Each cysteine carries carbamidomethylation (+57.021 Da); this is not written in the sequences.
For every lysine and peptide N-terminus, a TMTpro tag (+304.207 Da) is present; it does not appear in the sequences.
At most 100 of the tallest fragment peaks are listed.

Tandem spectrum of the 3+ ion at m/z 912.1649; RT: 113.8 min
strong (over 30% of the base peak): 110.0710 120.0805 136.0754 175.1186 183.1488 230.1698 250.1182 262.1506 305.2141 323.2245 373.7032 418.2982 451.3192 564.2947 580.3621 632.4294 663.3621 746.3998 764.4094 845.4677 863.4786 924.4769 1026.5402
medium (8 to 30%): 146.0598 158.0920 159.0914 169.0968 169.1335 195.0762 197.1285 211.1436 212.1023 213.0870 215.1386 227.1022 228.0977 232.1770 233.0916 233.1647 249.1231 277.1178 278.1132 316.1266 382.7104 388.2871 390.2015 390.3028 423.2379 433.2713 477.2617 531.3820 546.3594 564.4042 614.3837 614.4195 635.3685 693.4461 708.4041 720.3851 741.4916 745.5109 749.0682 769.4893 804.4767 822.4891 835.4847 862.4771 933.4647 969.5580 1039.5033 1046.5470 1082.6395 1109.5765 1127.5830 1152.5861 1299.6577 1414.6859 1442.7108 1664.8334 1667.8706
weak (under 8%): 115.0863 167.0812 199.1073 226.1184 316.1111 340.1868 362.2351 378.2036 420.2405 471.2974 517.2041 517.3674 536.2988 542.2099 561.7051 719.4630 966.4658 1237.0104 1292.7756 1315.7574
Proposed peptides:
  GDSVTVYTSGGNPILFELEK, probability 99%
Formula: C111[13C]14H198N24[15N]4O39
Monoisotopic mass: 2733.4722 Da
Error: +0.2 ppm
Matched intensity: 43%
Backbone bonds with an ion: 15 of 19
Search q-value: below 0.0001
Protein: Eukaryotic translation initiation factor 2D (Eif2d, Q61211)
Species: Mus musculus
Precursor neutral mass: 2733.473 Da
Assigned peaks: immonium F (120.0805); immonium Y (136.0754); cleaved tag (305.2141); int SGGN (316.1266); b1 (362.2351); int LFE (390.2015); y1 (451.3192); int PILF (471.2974); b2 (477.2617); a3 (536.2988); b3 (564.2947); y2 (580.3621); a4 (635.3685); b4 (663.3621); y3 (693.4461); b5-H2O (746.3998); b5 (764.4094); y4-H2O (804.4767); y4 (822.4891); a6 (835.4847); b6-H2O (845.4677); b6 (863.4786); y5 (969.5580); b7 (1026.5402); y6 (1082.6395); b8-H2O (1109.5765); b8 (1127.5830); y8 (1292.7756); b12 (1442.7108)

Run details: The material is from Mus musculus. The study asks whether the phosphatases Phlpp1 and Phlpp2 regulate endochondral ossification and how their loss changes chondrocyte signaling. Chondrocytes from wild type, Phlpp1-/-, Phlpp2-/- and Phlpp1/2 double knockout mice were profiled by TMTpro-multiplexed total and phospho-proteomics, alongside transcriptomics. Sample conditions: material: chondrocytes; extract: total protein (unenriched); fraction: 05. The digestion used trypsin. Instrument | Orbitrap Fusion Lumos.